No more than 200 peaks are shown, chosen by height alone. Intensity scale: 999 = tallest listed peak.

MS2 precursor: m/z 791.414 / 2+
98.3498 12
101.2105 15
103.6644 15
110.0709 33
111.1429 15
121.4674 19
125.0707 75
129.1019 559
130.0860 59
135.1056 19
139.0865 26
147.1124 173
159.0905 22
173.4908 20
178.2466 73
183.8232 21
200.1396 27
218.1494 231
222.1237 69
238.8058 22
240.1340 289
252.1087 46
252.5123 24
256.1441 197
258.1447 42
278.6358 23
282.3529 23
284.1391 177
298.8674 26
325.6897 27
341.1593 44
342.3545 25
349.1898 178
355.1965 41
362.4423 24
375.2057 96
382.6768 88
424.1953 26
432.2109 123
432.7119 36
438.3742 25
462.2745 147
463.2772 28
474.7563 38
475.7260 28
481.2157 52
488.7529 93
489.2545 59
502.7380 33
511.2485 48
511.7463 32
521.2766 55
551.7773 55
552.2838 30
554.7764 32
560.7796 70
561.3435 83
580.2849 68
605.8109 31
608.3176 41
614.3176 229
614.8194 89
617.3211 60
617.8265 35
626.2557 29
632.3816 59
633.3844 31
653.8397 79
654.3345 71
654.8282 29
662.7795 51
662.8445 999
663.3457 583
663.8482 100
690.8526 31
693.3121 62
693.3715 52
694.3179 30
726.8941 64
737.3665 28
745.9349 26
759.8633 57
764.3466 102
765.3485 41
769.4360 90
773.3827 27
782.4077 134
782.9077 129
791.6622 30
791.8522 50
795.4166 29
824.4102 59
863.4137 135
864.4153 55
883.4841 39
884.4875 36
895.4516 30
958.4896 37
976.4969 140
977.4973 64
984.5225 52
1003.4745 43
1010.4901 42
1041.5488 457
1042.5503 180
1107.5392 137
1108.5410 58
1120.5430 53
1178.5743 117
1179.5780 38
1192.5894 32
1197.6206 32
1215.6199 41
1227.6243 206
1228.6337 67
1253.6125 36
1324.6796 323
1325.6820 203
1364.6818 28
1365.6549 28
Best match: EKPWGTNHAVLMAK
Match confidence: very strong, 99%
Mods: none
Molecular formula: C71H112N20O19S
Monoisotopic mass: 1580.8133 Da
Matched intensity: 72%
Measured neutral mass: 1580.813 Da
Residues the ladder does not order: none
What each peak is:
mz,ion
110.0709,imm. H
129.1019,y1-H2O
130.0860,y1-NH3
147.1124,y1
159.0905,imm. W
200.1396,y2-H2O
218.1494,y2
240.1340,b2-H2O
252.1087,int NH
256.1441,int PW-CO
258.1447,b2
284.1391,int PW
341.1593,int PWG
349.1898,y3
355.1965,b3
424.1953,int TNHA
462.2745,y4
463.2772,y4 isotope
475.7260,b8^2+
502.7380,b9-NH3^2+
511.2485,b9^2+
511.7463,b9^2+ isotope
521.2766,y10^2+
551.7773,b10-H2O^2+
552.2838,b10-H2O^2+ isotope
560.7796,b10^2+
561.3435,y5
580.2849,b5-H2O
605.8109,y11-NH3^2+
608.3176,b11-H2O^2+
614.3176,y11^2+
614.8194,y11^2+ isotope
617.3211,b11^2+
617.8265,b11^2+ isotope
632.3816,y6
633.3844,y6 isotope
653.8397,y12-H2O^2+
662.8445,y12^2+
663.3457,y12^2+ isotope
663.8482,y12^2+ 2nd isotope
693.3121,int PWGTNH
694.3179,int PWGTNH isotope
726.8941,y13^2+
769.4360,y7
782.4077,parent-H2O^2+
782.9077,parent-H2O^2+ isotope
883.4841,y8
884.4875,y8 isotope
984.5225,y9
1003.4745,b9-H2O
1041.5488,y10
1042.5503,y10 isotope
1120.5430,b10
1215.6199,b11-H2O
1227.6243,y11
1228.6337,y11 isotope
1324.6796,y12
1325.6820,y12 isotope
1364.6818,b12

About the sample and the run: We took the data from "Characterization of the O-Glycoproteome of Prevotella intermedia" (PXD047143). organism=Prevotella intermedia ATCC 25611 = DSM 20706. Sample conditions: strain: ATCC 25611. The proteins had been digested by trypsin. The instrument was Orbitrap Fusion Lumos.